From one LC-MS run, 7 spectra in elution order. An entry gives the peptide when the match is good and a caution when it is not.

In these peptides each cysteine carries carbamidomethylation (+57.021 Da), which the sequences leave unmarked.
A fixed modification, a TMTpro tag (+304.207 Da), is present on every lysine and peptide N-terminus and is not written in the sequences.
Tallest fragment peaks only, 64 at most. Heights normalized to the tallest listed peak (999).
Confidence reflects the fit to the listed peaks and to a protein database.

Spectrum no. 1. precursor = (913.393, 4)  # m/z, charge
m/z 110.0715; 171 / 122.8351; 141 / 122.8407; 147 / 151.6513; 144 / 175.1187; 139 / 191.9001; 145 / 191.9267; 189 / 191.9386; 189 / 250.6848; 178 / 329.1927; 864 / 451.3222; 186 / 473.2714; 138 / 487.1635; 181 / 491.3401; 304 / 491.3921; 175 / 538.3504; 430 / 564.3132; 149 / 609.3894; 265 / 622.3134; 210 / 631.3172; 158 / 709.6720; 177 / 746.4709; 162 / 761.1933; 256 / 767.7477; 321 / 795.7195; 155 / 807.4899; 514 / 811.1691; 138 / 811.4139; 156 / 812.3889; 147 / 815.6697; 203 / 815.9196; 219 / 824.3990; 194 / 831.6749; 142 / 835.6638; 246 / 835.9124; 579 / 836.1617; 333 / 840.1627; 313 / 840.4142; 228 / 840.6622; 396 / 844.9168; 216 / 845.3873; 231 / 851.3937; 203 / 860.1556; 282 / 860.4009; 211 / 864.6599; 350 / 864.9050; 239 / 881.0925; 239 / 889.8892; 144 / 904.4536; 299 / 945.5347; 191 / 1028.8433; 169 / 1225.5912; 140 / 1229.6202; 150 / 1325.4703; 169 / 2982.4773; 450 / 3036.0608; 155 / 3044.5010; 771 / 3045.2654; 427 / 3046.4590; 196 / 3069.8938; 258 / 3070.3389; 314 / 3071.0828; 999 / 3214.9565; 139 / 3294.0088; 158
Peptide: CVPQDNRS[Phospho]PHRS[Phospho]PVQSAES[Phospho]S[Phospho]PTASK - 0.35; else CVPQDNRS[Phospho]PHRS[Phospho]PVQS[Phospho]AESS[Phospho]PTASK - 0.30; else CVPQDNRS[Phospho]PHRSPVQS[Phospho]AES[Phospho]S[Phospho]PTASK - 0.10; else CVPQDNRS[Phospho]PHRS[Phospho]PVQS[Phospho]AES[Phospho]SPTASK - 0.10
Observed mass: 3649.543 Da
Peak assignments, taking the likeliest candidate: Imm-H at 110.07, y1 at 451.32, y2 at 538.35, b2 at 564.31, y3 at 609.39, b8-H3PO4++ at 622.31, y5 at 807.49, b5 at 904.45

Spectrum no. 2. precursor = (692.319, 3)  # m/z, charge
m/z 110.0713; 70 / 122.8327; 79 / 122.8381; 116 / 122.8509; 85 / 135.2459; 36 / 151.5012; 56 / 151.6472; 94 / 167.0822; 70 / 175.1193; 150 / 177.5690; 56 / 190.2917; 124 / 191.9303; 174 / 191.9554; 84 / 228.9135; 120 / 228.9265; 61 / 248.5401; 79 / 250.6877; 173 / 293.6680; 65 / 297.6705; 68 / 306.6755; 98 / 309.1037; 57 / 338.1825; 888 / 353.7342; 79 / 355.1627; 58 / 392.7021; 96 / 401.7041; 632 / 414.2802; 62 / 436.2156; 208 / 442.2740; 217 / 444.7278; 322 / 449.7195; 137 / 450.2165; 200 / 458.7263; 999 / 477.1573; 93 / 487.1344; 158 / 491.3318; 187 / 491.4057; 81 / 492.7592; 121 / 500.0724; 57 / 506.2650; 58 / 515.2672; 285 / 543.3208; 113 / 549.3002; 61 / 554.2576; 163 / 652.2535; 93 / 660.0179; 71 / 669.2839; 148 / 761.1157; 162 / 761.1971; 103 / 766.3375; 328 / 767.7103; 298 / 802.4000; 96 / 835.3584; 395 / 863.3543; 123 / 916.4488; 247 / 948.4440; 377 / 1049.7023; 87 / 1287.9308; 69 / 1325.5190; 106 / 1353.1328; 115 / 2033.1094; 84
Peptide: HTS[Phospho]GN[Deamidated]NLISPDTDYR - 0.75; else HTS[Phospho]GNN[Deamidated]LISPDTDYR - 0.10
Protein: Serine-rich coiled-coil domain-containing protein 2 (Ccser2, Q3UHI0)
Location: 479-493
Protein's organism: Mus musculus
Observed mass: 2073.935 Da
Peak assignments, taking the likeliest candidate: Imm-H at 110.07, y1 at 175.12, b3-H3PO4++ at 306.68, y2 at 338.18, b5-H3PO4++ at 392.70, a1 at 414.28, b1 at 442.27, b6-H3PO4++ at 449.72, b7-H3PO4++ at 506.27, b2 at 543.32, y4 at 554.26, y5-NH3 at 652.25, y5 at 669.28, y6 at 766.34, y7-H2O at 835.36, y8-H2O at 948.44

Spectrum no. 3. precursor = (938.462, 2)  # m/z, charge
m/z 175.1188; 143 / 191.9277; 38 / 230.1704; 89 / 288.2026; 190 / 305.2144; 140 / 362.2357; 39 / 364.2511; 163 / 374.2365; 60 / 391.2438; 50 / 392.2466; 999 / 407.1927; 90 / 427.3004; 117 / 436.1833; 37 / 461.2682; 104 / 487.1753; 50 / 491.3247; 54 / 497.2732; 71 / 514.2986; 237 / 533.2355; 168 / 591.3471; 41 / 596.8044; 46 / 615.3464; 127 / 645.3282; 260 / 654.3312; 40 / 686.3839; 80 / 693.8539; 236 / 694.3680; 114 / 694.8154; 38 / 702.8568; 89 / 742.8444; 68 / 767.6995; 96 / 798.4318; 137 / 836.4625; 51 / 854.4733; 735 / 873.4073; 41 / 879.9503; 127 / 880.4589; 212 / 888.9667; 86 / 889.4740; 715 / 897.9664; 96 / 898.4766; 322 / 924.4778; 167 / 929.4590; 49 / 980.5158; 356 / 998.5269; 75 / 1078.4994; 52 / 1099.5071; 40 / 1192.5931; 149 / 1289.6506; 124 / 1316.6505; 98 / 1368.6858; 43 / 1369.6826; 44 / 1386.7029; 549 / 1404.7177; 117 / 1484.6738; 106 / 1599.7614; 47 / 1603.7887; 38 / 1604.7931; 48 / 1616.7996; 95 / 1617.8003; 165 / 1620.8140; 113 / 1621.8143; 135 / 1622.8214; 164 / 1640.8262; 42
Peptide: SPPPDGS[Phospho]PAATPEIR - 0.99
Monoisotopic mass: 1874.9100 Da
Protein: Myc box-dependent-interacting protein 1 (Bin1, O08539)
Location: 298-312
Protein's organism: Mus musculus
Observed mass: 1874.909 Da
Termini: one end was not made by the enzyme
Stretches of unproven order: P2-D5, G6-S7, P8-A9, P12-E13
Peak assignments: y1 at 175.12, y2 at 288.20, whole tag at 305.21, a1 at 364.25, b1 at 392.25, PPPD internal at 407.19, y4-NH3 at 497.27, y4 at 514.30, y12-H3PO4++ at 596.80, y5 at 615.35, y13-H3PO4++ at 645.33, y6 at 686.38, y14-H3PO4++ at 693.85, y14++ at 742.84, b5 at 798.43, y8-H2O at 836.46, y8 at 854.47, precursor-H3PO4++ at 889.47, b7-H3PO4 at 924.48, precursor-H2O++ at 929.46, y10-H3PO4 at 980.52, y10 at 1078.50, y12-H3PO4 at 1192.59, y13-H3PO4 at 1289.65, y14-H3PO4 at 1386.70, y14 at 1484.67

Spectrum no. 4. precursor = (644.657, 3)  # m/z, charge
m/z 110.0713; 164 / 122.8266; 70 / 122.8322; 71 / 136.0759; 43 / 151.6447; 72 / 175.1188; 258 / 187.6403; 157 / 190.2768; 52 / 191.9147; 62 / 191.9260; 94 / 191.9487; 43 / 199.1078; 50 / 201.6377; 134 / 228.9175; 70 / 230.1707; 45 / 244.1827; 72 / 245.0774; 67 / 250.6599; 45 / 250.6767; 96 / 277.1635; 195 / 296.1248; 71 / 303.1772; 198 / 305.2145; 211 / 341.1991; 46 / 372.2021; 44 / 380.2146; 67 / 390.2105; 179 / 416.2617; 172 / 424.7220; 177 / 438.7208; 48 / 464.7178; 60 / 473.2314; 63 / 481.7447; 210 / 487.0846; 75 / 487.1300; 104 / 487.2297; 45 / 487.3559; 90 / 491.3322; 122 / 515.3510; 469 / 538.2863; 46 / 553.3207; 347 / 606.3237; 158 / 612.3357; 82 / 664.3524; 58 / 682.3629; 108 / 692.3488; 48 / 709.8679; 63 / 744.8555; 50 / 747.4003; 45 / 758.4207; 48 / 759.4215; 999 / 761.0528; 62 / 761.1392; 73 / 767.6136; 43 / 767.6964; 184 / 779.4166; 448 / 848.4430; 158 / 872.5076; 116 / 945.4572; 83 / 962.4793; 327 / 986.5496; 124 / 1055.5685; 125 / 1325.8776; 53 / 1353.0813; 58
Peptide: PIEDINS[Phospho]PEHIQR - 0.99
Monoisotopic mass: 1930.9474 Da
Protein: Gamma-aminobutyric acid type B receptor subunit 2 (Gabbr2, Q80T41)
Location: 877-889
Protein's organism: Mus musculus
Observed mass: 1930.949 Da
Termini: one end was not made by the enzyme
Stretches of unproven order: P1-I2, E3-D4
Peak assignments: Imm-H at 110.07, y1 at 175.12, ED internal at 245.08, y4++ at 277.16, y2 at 303.18, whole tag at 305.21, y6++ at 390.21, y3 at 416.26, y7-H3PO4++ at 424.72, y8-H3PO4++ at 481.74, a2 at 487.36, b2 at 515.35, y9-H3PO4++ at 538.29, y4 at 553.32, y5-H2O at 664.35, y5 at 682.36, b10-H3PO4++ at 709.87, b4 at 759.42, y6 at 779.42, y7-H3PO4 at 848.44, b5 at 872.51, y8-H3PO4 at 962.48, b6 at 986.55, b7-H3PO4 at 1055.57

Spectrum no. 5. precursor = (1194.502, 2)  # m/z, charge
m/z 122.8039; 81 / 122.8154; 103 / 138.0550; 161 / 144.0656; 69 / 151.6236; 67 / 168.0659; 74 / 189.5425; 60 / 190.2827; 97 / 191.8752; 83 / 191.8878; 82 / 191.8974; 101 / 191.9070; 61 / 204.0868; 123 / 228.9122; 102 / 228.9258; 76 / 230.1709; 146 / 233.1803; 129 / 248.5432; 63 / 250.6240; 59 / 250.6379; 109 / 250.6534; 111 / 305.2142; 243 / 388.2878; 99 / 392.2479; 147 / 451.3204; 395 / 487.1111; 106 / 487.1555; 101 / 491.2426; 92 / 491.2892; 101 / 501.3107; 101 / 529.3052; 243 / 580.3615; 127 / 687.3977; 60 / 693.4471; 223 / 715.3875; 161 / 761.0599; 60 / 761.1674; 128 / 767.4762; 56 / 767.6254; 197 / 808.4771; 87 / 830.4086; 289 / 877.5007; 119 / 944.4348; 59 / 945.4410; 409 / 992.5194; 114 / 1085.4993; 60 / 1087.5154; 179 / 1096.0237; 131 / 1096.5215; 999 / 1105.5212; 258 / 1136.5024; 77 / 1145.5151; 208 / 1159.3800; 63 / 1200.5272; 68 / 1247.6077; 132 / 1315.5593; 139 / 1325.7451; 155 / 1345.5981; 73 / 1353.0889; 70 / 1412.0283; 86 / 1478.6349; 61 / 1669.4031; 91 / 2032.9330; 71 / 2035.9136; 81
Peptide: SHWDDGT[Phospho]N[Deamidated]DS[Phospho]DLEK - 0.90
Monoisotopic mass: 2386.9853 Da
Protein: Microtubule-associated protein 1A (Map1a, Q9QYR6)
Location: 2073-2086
Protein's organism: Mus musculus
Observed mass: 2386.989 Da
Stretches of unproven order: G6-S10
Peak assignments: whole tag at 305.21, b1 at 392.25, y1 at 451.32, a2 at 501.31, b2 at 529.31, y2 at 580.36, a3 at 687.40, y3 at 693.45, b3 at 715.39, y4 at 808.48, b4 at 830.41, y5-H3PO4 at 877.50, b5 at 945.44, y6-H3PO4 at 992.52, b7-H3PO4 at 1085.50, precursor-H3PO4++ at 1145.52, b8-H3PO4 at 1200.53, b9-H3PO4 at 1315.56, y9-H3PO4 at 1345.60

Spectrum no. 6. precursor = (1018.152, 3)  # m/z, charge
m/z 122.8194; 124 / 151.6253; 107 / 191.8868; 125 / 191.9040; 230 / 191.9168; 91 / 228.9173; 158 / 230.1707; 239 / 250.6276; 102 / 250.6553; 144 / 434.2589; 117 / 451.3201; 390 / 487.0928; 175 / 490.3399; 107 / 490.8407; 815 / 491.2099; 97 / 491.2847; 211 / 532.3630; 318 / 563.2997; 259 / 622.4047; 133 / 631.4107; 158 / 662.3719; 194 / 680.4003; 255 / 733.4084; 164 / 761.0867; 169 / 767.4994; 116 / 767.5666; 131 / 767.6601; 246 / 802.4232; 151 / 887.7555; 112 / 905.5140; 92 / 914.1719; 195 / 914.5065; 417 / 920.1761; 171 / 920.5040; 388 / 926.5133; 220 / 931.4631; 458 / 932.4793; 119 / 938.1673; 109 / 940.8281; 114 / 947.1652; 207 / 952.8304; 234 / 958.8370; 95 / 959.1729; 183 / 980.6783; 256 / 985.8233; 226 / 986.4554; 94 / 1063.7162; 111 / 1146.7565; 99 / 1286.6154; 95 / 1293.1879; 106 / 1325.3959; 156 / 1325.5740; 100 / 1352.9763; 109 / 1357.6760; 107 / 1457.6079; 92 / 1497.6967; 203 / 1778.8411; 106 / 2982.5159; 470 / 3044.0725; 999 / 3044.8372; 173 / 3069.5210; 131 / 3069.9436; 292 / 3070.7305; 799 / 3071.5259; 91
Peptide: EEVAS[Phospho]EPEEAAS[Phospho]PTT[Phospho]PKK - 0.98
Monoisotopic mass: 3051.4313 Da
Protein: Nucleolar protein 56 (Nop56, Q9D6Z1)
Location: 532-549
Protein's organism: Mus musculus
Observed mass: 3051.434 Da
Stretches of unproven order: S5-S12, P13-T15, P16-K17
Peak assignments: b1 at 434.26, y1 at 451.32, y3++ at 490.84, y4-H3PO4++ at 532.36, b2 at 563.30, y6-H3PO4++ at 631.41, b3 at 662.37, y6++ at 680.40, b4 at 733.41, b5-H3PO4 at 802.42, b6-H3PO4 at 931.46, y3 at 980.68, y4-H3PO4 at 1063.72, b9-H3PO4 at 1286.62

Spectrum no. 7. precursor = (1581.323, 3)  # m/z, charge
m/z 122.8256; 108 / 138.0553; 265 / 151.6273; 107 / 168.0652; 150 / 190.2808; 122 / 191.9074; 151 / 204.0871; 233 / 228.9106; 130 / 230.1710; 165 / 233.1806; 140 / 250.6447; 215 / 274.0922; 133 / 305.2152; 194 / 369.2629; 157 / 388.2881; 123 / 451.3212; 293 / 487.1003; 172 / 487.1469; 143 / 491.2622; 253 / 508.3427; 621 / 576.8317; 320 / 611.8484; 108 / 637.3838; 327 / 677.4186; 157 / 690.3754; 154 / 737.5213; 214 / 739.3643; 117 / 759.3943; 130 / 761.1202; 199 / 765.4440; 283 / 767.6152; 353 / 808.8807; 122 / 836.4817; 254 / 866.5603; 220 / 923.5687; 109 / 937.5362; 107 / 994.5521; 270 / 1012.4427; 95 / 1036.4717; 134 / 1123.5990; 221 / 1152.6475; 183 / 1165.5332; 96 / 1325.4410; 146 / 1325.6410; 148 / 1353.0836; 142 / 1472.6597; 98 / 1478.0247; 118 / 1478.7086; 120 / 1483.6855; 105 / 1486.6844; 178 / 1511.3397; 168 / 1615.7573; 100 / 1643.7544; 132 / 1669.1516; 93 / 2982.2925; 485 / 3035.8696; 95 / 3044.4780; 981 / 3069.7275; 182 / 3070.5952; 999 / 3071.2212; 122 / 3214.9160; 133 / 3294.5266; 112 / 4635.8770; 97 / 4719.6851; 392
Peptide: KEGGGDS[Phospho]SAS[Phospho]S[Phospho]PTEEEQEQGEMSACSDEGTAQEGK - 0.20; else KEGGGDSS[Phospho]AS[Phospho]S[Phospho]PTEEEQEQGEMSACSDEGTAQEGK - 0.20; else KEGGGDS[Phospho]SASS[Phospho]PT[Phospho]EEEQEQGEMSACSDEGTAQEGK - 0.15; else KEGGGDSS[Phospho]ASS[Phospho]PT[Phospho]EEEQEQGEMSACSDEGTAQEGK - 0.15
Observed mass: 4740.947 Da
Peak assignments, taking the likeliest candidate: whole tag at 305.22, b1++ at 369.26, y1 at 451.32, y2 at 508.34, b6++ at 576.83, y3 at 637.38, b9-H3PO4++ at 690.38, b1 at 737.52, b9++ at 739.36, y4 at 765.44, y5 at 836.48, b2 at 866.56, y6 at 937.54, y7 at 994.55, y8 at 1123.60, b6 at 1152.65, y13 at 1643.75

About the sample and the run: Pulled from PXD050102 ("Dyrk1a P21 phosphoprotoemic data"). Taxon: Mus musculus. Conditions of this sample: material: whole brain; time: postnatal day 21; extract: phosphopeptide immunoaffinity enrichment. Proteins were subjected to digestion with trypsin. The measurements used Orbitrap Fusion as the mass spectrometer and HCD for fragmentation.